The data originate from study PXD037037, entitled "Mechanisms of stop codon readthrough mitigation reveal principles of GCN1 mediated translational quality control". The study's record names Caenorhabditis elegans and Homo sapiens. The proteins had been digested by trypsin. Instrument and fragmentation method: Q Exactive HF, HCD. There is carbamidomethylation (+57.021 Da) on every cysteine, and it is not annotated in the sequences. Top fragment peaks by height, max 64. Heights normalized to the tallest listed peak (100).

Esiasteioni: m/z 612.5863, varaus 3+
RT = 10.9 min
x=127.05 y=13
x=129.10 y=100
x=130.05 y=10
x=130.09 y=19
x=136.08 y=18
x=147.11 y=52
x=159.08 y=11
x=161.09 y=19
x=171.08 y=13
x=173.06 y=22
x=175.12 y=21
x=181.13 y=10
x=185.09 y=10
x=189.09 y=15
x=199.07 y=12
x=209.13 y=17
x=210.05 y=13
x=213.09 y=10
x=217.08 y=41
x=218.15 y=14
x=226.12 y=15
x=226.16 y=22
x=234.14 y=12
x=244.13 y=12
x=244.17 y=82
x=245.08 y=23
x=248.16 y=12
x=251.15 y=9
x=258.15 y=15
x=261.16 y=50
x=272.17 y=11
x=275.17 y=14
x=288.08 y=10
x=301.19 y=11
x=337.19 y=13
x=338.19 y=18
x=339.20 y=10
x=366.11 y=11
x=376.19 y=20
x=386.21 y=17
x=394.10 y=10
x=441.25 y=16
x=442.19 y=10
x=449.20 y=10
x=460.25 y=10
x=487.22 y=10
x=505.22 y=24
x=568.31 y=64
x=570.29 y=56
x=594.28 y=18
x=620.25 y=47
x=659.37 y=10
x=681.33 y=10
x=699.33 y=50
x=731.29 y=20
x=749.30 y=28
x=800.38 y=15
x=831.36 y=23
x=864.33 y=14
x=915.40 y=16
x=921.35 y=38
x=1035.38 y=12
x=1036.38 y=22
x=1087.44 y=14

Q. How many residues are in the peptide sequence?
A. Residue count: 17.

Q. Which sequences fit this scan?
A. KPGGTEETDGDEDEDNK
Confidence: 99%

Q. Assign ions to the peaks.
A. 147.11 y1; 261.16 y2; 376.19 y3; 505.22 y4; 620.25 y5; 749.30 y6; 864.33 y7; 921.35 y8; 1036.38 y9; 226.16 b2; 441.25 b5; 570.29 b6; 699.33 b7; 800.38 b8; 915.40 b9; 1087.44 b11; 129.10 y1-18; 130.09 y1-17; 244.13 y2-17; 487.22 y4-18; 731.29 y6-18; 209.13 b2-17; 681.33 b7-18; 449.20 b9-18^2; 159.08 int GT; 173.06 int DG; 189.09 int TD-28; 199.07 int TD-18; 217.08 int TD; 245.08 int DE; 288.08 int DGD; 442.19 int PGGTE

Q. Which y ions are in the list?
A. y1, y2, y3, y4, y5, y6, y7, y8 and y9.

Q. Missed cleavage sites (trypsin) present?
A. No, none.